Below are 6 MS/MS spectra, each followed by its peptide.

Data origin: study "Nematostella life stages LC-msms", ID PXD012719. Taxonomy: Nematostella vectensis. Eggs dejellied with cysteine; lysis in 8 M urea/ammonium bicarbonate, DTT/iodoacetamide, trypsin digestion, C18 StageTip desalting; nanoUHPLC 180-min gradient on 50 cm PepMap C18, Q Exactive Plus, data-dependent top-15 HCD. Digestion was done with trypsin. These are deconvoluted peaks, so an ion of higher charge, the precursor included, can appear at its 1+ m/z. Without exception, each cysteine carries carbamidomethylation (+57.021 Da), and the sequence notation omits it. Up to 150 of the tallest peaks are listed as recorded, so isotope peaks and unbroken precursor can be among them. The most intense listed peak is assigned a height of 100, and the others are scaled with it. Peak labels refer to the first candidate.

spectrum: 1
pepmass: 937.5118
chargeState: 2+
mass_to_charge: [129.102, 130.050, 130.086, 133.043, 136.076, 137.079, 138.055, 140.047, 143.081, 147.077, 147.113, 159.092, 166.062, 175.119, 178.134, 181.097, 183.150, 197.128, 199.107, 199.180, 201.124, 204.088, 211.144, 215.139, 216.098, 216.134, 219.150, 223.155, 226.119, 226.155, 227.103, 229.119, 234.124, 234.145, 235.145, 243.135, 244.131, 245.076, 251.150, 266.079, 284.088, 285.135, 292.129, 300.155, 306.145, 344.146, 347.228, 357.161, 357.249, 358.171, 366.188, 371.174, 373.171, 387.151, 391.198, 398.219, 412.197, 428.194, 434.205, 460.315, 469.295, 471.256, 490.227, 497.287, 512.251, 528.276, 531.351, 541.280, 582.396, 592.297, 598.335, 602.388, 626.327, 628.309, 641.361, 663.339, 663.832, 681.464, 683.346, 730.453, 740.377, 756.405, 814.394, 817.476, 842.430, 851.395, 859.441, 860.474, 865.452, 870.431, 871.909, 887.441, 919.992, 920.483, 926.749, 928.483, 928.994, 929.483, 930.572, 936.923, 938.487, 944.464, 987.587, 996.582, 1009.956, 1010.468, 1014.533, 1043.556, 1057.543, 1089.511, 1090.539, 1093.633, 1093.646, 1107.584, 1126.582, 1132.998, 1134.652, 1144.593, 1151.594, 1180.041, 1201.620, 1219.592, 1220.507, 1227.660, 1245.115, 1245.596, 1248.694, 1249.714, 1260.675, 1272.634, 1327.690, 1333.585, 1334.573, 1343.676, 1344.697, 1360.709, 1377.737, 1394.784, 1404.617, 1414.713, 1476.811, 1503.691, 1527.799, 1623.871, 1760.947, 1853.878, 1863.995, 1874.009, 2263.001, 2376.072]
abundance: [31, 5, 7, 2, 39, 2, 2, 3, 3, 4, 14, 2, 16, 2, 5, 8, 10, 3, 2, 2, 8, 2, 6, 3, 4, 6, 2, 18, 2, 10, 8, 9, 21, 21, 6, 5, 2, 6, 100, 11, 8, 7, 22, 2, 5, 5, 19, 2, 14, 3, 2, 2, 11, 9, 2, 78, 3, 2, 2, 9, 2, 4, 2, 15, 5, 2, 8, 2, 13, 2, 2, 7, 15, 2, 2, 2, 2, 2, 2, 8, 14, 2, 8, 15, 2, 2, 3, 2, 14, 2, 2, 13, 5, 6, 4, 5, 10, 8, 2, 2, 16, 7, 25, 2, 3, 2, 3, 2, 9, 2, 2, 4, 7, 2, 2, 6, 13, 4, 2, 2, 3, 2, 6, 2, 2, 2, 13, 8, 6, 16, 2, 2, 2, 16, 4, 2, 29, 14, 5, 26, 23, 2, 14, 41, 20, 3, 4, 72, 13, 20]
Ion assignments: 147.113 [y1]; 234.145 [y2]; 347.228 [y3]; 460.315 [y4]; 531.351 [y5]; 602.388 [y6]; 730.453 [y8]; 817.476 [y9]; 930.572 [y10]; 987.587 [y11]; 1134.652 [y12]; 1248.694 [y13]; 1377.737 [y14]; 1476.811 [y15]; 1623.871 [y16]; 1760.947 [y17]; 251.150 [b2]; 398.219 [b3]; 497.287 [b4]; 626.327 [b5]; 740.377 [b6]; 887.441 [b7]; 944.464 [b8]; 1057.543 [b9]; 1144.593 [b10]; 1272.634 [b12]; 1343.676 [b13]; 1414.713 [b14]; 1527.799 [b15]; 129.102 [y1-H2O]; 130.086 [y1-NH3]; 216.134 [y2-H2O]; 1360.709 [y14-NH3]; 1126.582 [b10-H2O]; 592.297 [b11-H2O^2+]; 628.309 [b12-NH3^2+]; 663.339 [b13-H2O^2+]; 663.832 [b13-NH3^2+]; 223.155 [a2]; 469.295 [a4]; 598.335 [a5]; 859.441 [a7]; 928.994 [prec-NH3^2+]; 1874.009 [prec]; 143.081 [internal-AA]; 201.124 [internal-LS]; 216.098 [internal-SGA]; 229.119 [internal-VE]; 285.135 [internal-HF]; 490.227 [internal-FVEN]
Ranked matches:
1. LHFVENFGLSGAAAIISK - 0.99
Theoretical neutral mass: 1873.0098 Da; Mass error: -0.4 ppm; Share of listed intensity explained: 60%; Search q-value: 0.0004; Organism: Nematostella vectensis; Precursor neutral mass: 1873.009 Da

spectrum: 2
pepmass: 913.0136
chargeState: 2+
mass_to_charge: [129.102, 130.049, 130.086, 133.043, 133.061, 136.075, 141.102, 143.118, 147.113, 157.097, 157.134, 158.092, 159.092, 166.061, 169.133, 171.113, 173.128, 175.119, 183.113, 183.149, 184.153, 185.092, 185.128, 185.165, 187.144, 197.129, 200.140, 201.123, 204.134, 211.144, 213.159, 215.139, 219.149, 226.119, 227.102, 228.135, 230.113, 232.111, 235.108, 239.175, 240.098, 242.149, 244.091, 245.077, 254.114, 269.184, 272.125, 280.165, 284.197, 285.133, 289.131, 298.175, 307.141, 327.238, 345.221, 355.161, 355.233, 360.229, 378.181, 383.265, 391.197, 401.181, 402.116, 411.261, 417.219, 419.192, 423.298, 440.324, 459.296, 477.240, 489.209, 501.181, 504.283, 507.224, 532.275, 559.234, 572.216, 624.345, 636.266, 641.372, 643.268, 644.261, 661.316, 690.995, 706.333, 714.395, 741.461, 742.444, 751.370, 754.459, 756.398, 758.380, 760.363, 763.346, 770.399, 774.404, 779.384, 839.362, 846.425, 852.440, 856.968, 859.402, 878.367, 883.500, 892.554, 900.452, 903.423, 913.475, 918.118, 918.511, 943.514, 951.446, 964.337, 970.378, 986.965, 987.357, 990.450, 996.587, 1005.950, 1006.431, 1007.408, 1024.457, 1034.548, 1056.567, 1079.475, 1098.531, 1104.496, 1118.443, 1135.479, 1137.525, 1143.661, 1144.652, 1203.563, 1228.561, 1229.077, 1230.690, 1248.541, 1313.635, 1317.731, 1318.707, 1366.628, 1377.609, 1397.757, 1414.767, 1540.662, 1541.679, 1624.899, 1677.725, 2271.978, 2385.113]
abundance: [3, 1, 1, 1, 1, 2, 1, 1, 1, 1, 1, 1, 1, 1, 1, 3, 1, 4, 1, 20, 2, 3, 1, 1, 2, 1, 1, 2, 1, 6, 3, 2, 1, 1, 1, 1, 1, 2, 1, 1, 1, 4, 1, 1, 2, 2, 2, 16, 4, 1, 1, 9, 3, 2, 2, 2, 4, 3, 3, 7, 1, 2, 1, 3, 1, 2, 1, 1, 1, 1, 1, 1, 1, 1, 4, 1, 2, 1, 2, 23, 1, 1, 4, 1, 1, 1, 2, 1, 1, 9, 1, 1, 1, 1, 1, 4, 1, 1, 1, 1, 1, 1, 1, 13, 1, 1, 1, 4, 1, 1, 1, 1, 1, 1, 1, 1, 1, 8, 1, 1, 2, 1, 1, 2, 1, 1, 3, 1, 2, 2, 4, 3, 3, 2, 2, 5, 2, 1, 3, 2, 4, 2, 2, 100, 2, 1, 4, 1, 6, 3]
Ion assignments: 175.119 [y1]; 345.221 [y3]; 641.372 [y6]; 754.459 [y7]; 883.500 [y8]; 996.587 [y9]; 1143.661 [y10]; 1230.690 [y11]; 1317.731 [y12]; 1414.767 [y13]; 1624.899 [y15]; 201.123 [b2]; 298.175 [b3]; 411.261 [b4]; 158.092 [y1-NH3]; 624.345 [y6-NH3]; 1397.757 [y13-NH3]; 183.113 [b2-H2O]; 280.165 [b3-H2O]; 173.128 [a2]; 383.265 [a4]; 143.118 [internal-AV-CO]; 157.097 [internal-SP-CO]; 171.113 [internal-AV]; 183.149 [internal-PI-CO]; 185.092 [internal-SP]; 211.144 [internal-PI]; 235.108 [internal-SF]; 254.114 [internal-PSS-H2O]; 272.125 [internal-PSS]; 419.192 [internal-PSSF]; 532.275 [internal-PSSFL]; 661.316 [internal-PSSFLE]; 184.153 [internal-PI-CO 13C]
Ranked matches:
1. LSPIPSSFLELPAQAVR - 0.99
Theoretical neutral mass: 1824.0145 Da; Mass error: -1.0 ppm; Share of listed intensity explained: 65%; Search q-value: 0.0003; Organism: Nematostella vectensis; Precursor neutral mass: 1824.013 Da

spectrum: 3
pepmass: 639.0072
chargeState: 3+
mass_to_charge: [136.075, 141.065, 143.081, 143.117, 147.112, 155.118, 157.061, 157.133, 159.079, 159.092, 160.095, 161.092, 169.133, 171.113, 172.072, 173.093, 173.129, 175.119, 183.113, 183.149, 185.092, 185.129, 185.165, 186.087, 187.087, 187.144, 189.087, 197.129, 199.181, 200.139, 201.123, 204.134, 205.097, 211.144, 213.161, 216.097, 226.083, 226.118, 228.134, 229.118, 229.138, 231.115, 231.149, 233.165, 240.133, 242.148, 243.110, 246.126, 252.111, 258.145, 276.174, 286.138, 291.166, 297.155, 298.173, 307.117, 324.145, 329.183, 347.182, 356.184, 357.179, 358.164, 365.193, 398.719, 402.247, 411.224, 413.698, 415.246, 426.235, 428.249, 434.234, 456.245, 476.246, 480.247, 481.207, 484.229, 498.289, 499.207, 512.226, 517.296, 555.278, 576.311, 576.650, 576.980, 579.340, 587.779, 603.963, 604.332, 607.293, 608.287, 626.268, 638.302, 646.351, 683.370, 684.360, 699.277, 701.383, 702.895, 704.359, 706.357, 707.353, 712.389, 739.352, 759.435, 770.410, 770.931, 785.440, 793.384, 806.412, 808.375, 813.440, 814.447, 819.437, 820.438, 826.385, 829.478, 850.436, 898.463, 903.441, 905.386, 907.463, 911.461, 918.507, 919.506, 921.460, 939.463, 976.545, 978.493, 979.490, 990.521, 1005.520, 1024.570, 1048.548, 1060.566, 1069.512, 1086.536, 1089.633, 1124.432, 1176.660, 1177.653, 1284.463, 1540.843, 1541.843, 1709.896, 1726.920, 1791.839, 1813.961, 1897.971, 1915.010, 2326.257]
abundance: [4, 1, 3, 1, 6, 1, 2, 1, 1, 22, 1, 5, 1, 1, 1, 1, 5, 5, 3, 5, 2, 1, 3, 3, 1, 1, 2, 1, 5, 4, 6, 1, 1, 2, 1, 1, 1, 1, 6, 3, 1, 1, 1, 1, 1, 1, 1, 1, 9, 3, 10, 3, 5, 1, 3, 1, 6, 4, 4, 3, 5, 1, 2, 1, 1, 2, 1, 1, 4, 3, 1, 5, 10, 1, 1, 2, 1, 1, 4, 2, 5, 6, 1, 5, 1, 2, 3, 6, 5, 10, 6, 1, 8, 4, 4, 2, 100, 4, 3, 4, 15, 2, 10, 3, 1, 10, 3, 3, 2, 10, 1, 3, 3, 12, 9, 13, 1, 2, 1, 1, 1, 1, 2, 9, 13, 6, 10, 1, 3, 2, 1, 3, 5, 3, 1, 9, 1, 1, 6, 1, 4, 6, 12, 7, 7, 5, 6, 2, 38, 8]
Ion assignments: 147.112 [y1]; 517.296 [y4]; 604.332 [y5]; 701.383 [y6]; 829.478 [y7]; 415.246 [y7^2+]; 976.545 [y8]; 1089.633 [y9]; 1176.660 [y10]; 1540.843 [y13]; 770.931 [y13^2+]; 1726.920 [y14]; 576.311 [y14^3+]; 1813.961 [y15]; 189.087 [b2]; 512.226 [b4]; 626.268 [b5]; 739.352 [b6]; 826.385 [b7]; 413.698 [b7^2+]; 939.463 [b8]; 1086.536 [b9]; 820.438 [b14^2+]; 258.145 [y2-H2O]; 683.370 [y6-H2O]; 684.360 [y6-NH3]; 1709.896 [y14-NH3]; 808.375 [b7-H2O]; 921.460 [b8-H2O]; 1069.512 [b9-NH3]; 161.092 [a2]; 484.229 [a4]; 1915.010 [prec]; 173.129 [internal-IS-CO]; 183.113 [internal-IS-H2O]; 185.092 [internal-PS]; 200.139 [internal-NI-CO]; 201.123 [internal-IS]; 228.134 [internal-NI]; 242.148 [internal-LQ]; 252.111 [internal-HN]; 324.145 [internal-WH]; 329.183 [internal-SLQ]; 365.193 [internal-HNI]; 426.235 [internal-PSLQ]; 428.249 [internal-NISI]; 555.278 [internal-PSLQE]; 159.092 [immonium W]; 160.095 [immonium W 13C]; 229.138 [internal-NI 13C]; 576.650 [y14^3+ 13C]
Ranked matches:
1. TSWHNISIFKPSLQEK - 0.99
Theoretical neutral mass: 1913.9999 Da; Mass error: -0.1 ppm; Share of listed intensity explained: 60%; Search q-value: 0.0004; Organism: Nematostella vectensis; Precursor neutral mass: 1914.000 Da

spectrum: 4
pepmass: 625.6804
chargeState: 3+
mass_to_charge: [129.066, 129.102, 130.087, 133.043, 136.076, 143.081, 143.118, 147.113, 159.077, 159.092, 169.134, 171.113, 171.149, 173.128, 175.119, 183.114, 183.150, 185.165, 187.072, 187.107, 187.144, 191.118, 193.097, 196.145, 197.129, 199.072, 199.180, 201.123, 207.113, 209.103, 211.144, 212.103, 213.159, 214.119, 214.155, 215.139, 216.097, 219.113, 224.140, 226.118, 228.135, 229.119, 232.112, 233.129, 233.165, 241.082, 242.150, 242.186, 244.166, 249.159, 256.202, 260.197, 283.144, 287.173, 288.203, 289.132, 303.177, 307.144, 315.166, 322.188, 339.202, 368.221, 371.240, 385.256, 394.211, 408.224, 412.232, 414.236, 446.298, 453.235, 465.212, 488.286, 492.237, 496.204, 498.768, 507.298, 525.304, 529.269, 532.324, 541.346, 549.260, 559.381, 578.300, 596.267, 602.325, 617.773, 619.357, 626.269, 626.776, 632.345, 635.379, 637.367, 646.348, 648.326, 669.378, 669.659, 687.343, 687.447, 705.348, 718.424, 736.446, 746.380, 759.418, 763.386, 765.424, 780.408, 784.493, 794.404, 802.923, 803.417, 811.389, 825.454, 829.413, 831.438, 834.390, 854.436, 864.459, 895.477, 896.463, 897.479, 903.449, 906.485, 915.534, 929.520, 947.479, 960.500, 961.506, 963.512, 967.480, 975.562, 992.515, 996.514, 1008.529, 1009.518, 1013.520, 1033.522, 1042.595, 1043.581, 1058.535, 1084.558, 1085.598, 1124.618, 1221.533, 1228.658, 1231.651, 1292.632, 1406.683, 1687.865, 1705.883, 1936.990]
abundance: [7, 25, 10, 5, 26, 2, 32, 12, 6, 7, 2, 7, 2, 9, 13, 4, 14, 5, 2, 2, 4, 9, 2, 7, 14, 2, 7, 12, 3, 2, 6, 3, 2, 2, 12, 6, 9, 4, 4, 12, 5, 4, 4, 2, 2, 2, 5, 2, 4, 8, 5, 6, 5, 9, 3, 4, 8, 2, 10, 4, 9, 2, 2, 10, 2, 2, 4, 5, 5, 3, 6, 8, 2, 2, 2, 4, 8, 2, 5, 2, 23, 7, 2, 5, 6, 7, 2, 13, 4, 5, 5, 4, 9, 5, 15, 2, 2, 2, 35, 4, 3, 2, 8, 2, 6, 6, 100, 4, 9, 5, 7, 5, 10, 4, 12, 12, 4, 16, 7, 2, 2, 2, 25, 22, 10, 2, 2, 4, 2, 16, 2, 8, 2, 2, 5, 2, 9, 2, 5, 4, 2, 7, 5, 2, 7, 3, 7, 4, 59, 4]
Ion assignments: 147.113 [y1]; 260.197 [y2]; 446.298 [y4]; 559.381 [y5]; 687.447 [y6]; 784.493 [y7]; 915.534 [y8]; 637.367 [y12^2+]; 159.077 [b2]; 216.097 [b3]; 315.166 [b4]; 414.236 [b5]; 960.500 [b11]; 129.102 [y1-H2O]; 130.087 [y1-NH3]; 242.186 [y2-H2O]; 215.139 [y4-NH3^2+]; 829.413 [b10-H2O]; 287.173 [a4]; 214.119 [internal-GGV]; 339.202 [internal-PQL]; 525.304 [internal-PQLSV]; 961.506 [b11 13C]
Ranked matches:
1. TGGVVTSSTGIMPQLSVIK - 0.99
Theoretical neutral mass: 1874.0183 Da; Mass error: +0.6 ppm; Share of listed intensity explained: 25%; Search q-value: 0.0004; Organism: Nematostella vectensis; Precursor neutral mass: 1874.019 Da

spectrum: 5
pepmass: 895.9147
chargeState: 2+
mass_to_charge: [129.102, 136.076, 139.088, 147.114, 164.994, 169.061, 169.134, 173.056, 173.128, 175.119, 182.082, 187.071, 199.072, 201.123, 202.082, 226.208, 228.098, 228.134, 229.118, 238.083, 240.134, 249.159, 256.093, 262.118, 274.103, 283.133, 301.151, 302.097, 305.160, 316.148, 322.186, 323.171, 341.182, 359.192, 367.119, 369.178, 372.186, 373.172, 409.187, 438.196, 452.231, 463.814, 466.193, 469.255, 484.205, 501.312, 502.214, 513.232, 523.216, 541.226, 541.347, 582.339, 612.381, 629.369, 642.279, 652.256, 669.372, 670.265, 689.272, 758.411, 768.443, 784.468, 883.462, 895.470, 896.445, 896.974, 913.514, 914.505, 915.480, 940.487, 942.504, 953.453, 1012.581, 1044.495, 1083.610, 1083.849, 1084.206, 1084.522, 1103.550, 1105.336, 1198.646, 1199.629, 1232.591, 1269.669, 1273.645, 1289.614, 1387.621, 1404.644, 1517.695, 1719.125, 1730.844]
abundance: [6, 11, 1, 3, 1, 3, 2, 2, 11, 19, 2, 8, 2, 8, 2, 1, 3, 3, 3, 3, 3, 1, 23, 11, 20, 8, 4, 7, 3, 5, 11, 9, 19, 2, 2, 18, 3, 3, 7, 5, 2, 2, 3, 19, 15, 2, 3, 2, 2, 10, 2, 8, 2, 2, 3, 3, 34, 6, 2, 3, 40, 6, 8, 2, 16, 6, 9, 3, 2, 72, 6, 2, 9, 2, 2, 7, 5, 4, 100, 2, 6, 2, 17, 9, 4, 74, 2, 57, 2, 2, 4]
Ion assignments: 175.119 [y1]; 322.186 [y2]; 469.255 [y3]; 582.339 [y4]; 669.372 [y5]; 768.443 [y6]; 883.462 [y7]; 940.487 [y8]; 1103.550 [y9]; 1232.591 [y10]; 1289.614 [y11]; 1404.644 [y12]; 187.071 [b2]; 274.103 [b3]; 502.214 [b5]; 305.160 [y2-NH3]; 452.231 [y3-NH3]; 1387.621 [y12-NH3]; 169.061 [b2-H2O]; 256.093 [b3-H2O]; 369.178 [b4-H2O]; 484.205 [b5-H2O]; 541.226 [b6-H2O]; 670.265 [b7-H2O]; 173.056 [internal-DG]; 173.128 [internal-SL-CO]; 201.123 [internal-SL]; 229.118 [internal-LD]; 302.097 [internal-DGE]; 316.148 [internal-SLD]; 373.172 [internal-GSLD]; 136.076 [immonium Y]
Ranked matches:
1. EGSLDGEYGDVSLFFR - 0.99
Theoretical neutral mass: 1789.8159 Da; Mass error: -0.6 ppm; Share of listed intensity explained: 72%; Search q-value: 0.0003; Organism: Nematostella vectensis; Precursor neutral mass: 1789.815 Da

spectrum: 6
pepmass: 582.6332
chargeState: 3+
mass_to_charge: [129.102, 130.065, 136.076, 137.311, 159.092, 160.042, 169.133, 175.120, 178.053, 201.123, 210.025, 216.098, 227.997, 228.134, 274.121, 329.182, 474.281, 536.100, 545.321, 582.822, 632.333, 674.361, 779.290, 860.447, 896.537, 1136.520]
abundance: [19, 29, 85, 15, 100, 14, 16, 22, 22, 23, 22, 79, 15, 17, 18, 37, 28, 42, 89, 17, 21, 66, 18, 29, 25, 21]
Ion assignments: 175.120 [y1]; 474.281 [y3]; 545.321 [y4]; 674.361 [y5]; 860.447 [y6]; 216.098 [b2]; 329.182 [b3]; 201.123 [internal-TV]; 228.134 [internal-NI]; 159.092 [immonium W]
Ranked matches:
1. TNILETVDWEAWLR - 0.99
Theoretical neutral mass: 1744.8784 Da; Mass error: -0.4 ppm; Share of listed intensity explained: 55%; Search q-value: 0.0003; Precursor neutral mass: 1744.878 Da